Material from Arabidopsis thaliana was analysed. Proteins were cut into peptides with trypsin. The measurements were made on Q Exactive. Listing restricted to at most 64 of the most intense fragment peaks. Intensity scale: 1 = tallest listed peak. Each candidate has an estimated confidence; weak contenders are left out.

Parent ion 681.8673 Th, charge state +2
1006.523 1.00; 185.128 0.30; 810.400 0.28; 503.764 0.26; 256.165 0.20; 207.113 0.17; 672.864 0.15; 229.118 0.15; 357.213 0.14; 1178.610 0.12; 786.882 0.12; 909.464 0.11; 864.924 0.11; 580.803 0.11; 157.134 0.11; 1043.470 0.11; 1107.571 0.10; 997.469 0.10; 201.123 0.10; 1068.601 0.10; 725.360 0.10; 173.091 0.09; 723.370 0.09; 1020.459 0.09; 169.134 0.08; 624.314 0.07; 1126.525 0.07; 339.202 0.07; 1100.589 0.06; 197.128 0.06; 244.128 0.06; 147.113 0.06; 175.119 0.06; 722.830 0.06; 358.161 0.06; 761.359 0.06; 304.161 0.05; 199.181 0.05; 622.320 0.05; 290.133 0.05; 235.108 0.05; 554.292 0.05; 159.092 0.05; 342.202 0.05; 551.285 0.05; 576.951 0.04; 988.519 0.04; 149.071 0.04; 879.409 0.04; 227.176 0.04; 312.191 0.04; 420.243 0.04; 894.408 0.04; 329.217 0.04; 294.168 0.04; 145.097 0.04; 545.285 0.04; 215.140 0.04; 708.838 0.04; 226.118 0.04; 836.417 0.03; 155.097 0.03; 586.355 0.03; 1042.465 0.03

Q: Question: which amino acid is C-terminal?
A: K, that is, lysine.

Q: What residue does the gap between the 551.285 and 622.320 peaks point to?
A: Here the gap is 71.035, a match for alanine (A) with its residue mass of 71.037.

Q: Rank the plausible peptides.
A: {"LAATPVSTAMTTAK": 0.99}

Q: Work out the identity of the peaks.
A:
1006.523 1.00 y10; 185.128 0.30 b2; 810.400 0.28 y8; 503.764 0.26 y10^2; 256.165 0.20 b3; 207.113 0.17 unassigned; 672.864 0.15 precursor-H2O^2; 229.118 0.15 unassigned; 357.213 0.14 b4; 1178.610 0.12 y12; 786.882 0.12 unassigned; 909.464 0.11 y9; 864.924 0.11 unassigned; 580.803 0.11 y12-H2O^2; 157.134 0.11 a2; 1043.470 0.11 unassigned; 1107.571 0.10 y11; 997.469 0.10 unassigned; 201.123 0.10 y2-NH3; 1068.601 0.10 unassigned; 725.360 0.10 unassigned; 173.091 0.09 internal AT; 723.370 0.09 y7; 1020.459 0.09 unassigned; 169.134 0.08 internal PV-CO; 624.314 0.07 unassigned; 1126.525 0.07 unassigned; 339.202 0.07 b4-H2O; 1100.589 0.06 unassigned; 197.128 0.06 internal PV; 244.128 0.06 internal AAT; 147.113 0.06 y1; 175.119 0.06 unassigned; 722.830 0.06 unassigned; 358.161 0.06 unassigned; 761.359 0.06 unassigned; 304.161 0.05 unassigned; 199.181 0.05 unassigned; 622.320 0.05 y6; 290.133 0.05 unassigned; 235.108 0.05 unassigned; 554.292 0.05 y11^2; 159.092 0.05 unassigned; 342.202 0.05 unassigned; 551.285 0.05 y5; 576.951 0.04 unassigned; 988.519 0.04 y10-H2O; 149.071 0.04 unassigned; 879.409 0.04 unassigned; 227.176 0.04 unassigned; 312.191 0.04 unassigned; 420.243 0.04 y4; 894.408 0.04 unassigned; 329.217 0.04 a4; 294.168 0.04 unassigned; 145.097 0.04 internal AT-CO; 545.285 0.04 y11-H2O^2; 215.140 0.04 unassigned; 708.838 0.04 unassigned; 226.118 0.04 internal AAT-H2O; 836.417 0.03 unassigned; 155.097 0.03 unassigned; 586.355 0.03 unassigned; 1042.465 0.03 unassigned